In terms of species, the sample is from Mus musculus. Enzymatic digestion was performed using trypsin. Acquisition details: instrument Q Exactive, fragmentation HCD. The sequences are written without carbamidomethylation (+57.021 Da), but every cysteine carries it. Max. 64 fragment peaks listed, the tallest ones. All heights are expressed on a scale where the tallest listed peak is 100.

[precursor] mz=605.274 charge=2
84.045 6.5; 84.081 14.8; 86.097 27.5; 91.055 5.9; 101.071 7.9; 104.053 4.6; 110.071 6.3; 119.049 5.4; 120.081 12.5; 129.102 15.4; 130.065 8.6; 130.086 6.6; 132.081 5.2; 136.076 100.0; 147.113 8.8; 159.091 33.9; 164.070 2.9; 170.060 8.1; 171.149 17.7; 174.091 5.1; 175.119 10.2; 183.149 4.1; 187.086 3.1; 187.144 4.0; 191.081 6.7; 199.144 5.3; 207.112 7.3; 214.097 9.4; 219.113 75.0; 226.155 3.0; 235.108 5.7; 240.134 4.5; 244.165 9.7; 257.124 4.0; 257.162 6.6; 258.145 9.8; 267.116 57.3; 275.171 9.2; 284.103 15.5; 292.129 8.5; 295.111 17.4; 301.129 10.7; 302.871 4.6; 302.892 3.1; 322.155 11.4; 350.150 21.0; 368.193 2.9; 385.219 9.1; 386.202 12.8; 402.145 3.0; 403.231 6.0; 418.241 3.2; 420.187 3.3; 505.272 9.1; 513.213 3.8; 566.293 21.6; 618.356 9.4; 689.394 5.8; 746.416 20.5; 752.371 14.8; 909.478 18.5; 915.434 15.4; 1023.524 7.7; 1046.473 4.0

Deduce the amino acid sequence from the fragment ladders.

The precursor appears at m/z 605.274 with charge 2+; its neutral mass is 1208.533 Da.

y ions in order from the C-terminus, measured from water plus a proton (19.018):
y1 147.113: +128.095 = K
y2 275.171: +128.058 = Q
y3 403.231: +128.060 = Q
y4 566.293: +163.062 = Y
y5 752.371: +186.078 = W
y6 915.434: +163.063 = Y
y7 1046.473: +131.039 = M
Going from the last y ion to the whole peptide (MH+): 163.07 = Y

Sequence matched: YMYWYQQK (theoretical mass 1208.532 Da).

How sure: 99%
Fragment matches:
ion	m/z
Imm-Y	136.076
a2	267.116
Imm-W	159.091
y4	566.293
int YW	350.150
b2	295.111
y6	915.434
y1-H2O	129.102
y5	752.371
Imm-K-NH3	84.081
y3-NH3	386.202
int YW-CO	322.155
y2-NH3	258.145
y2	275.171
y3-H2O	385.219
y1	147.113
int YQ	292.129
Imm-Q	101.071
y1-NH3	130.086
y2-H2O	257.162
Imm-Q-NH3	84.045
y3	403.231
Imm-M	104.053
y7	1046.473
int QQ	257.124
int YWY	513.213
int YQQ	420.187